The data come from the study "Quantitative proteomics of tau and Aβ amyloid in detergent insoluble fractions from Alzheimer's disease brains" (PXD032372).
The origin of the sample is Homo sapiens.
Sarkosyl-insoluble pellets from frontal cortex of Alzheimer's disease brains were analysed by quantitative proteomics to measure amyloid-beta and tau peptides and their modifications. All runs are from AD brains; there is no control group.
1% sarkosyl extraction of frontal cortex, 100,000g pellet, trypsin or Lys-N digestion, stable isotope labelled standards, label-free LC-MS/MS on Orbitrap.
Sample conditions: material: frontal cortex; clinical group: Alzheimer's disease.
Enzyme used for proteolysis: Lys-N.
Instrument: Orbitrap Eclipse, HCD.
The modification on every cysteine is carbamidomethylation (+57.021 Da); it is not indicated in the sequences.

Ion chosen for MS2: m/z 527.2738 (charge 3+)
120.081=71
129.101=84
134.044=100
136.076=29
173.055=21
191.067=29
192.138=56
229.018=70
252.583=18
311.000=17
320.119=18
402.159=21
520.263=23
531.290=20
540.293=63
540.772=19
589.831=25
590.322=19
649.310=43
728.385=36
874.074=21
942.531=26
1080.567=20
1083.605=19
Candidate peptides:
#1 KIGSLDNITHVPGGGN[Deamidated] (confidence 0.90)
Calculated monoisotopic mass: 1578.8002 Da; Cleavages seen: 6 of 15; Protein match: Microtubule-associated protein tau (MAPT, P10636); Organism: Homo sapiens; Measured neutral mass: 1578.800 Da; Order not shown by the fragments: K1-N7, I8-T9, P12-G14
Fragment annotation: 134.044 (y1), 191.067 (y2), 402.159 (y5), 728.385 (b7), 942.531 (b9), 540.293 (b10²⁺), 589.831 (b11²⁺), 173.055 (y2-H2O), 531.290 (b10-H2O²⁺)